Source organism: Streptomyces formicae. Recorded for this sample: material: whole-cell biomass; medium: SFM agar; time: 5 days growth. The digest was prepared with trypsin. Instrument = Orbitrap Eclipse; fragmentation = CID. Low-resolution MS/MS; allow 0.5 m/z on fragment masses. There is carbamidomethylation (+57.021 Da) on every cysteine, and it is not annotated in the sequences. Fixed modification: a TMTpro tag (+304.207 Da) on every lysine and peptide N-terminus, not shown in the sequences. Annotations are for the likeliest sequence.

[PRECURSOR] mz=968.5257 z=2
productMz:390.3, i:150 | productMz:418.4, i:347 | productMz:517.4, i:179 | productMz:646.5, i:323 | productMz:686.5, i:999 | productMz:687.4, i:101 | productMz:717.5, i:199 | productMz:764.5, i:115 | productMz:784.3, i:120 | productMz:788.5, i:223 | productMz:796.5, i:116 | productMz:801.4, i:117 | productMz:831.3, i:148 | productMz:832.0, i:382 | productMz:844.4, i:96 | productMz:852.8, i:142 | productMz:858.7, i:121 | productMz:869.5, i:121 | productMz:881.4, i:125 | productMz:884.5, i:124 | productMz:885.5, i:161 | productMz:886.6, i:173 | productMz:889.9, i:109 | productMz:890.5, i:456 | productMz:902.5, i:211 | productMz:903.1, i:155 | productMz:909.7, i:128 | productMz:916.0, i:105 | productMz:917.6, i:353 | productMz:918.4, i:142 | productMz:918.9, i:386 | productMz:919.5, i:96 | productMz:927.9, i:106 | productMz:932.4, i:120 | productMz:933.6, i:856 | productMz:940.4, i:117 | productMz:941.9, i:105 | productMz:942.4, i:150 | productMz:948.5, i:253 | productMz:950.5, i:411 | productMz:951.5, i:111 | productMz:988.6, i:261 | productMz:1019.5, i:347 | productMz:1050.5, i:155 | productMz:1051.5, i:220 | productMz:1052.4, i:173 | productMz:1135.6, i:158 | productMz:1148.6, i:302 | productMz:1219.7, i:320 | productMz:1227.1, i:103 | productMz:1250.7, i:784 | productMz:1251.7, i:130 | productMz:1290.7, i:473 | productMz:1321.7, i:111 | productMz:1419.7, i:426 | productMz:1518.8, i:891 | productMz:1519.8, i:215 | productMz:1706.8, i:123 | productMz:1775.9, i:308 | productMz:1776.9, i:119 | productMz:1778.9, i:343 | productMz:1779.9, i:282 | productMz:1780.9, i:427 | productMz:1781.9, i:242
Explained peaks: y(7)+ = 686.5 | y(8)+ +D = 801.4 | y(9)+ +F = 948.5 | y(10)+ +A = 1019.5 | y(11)+ +E = 1148.6 | y(12)+ +A = 1219.7 | y(13)+ +A = 1290.7 | y(14)+ +E = 1419.7 | y(15)+ +V = 1518.8 | b(1)+ +I = 418.4 | b(2)+ +V = 517.4 | b(3)+ +E = 646.5 | b(4)+ +A = 717.5 | b(5)+ +A = 788.5 | b(6)+ +E = 917.6 | b(7)+ +A = 988.6 | b(8)+ +F = 1135.6 | b(9)+ +D = 1250.7 | b(10)+ +A = 1321.7 | y(8)-NH3+ = 784.3 | a(1)+ = 390.3 | y(7)+ isotope = 687.4 | b(6)+ isotope = 918.4 | b(9)+ isotope = 1251.7 | y(15)+ isotope = 1519.8
Peptide call: IVEAAEAFDAGAQALR
Match confidence: confident, 99%
Mods: only the fixed ones
Precursor mass error: -0.9 ppm
Intensity explained: 50%
Bond coverage: 10 of 15
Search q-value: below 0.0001
Observed mass: 1935.037 Da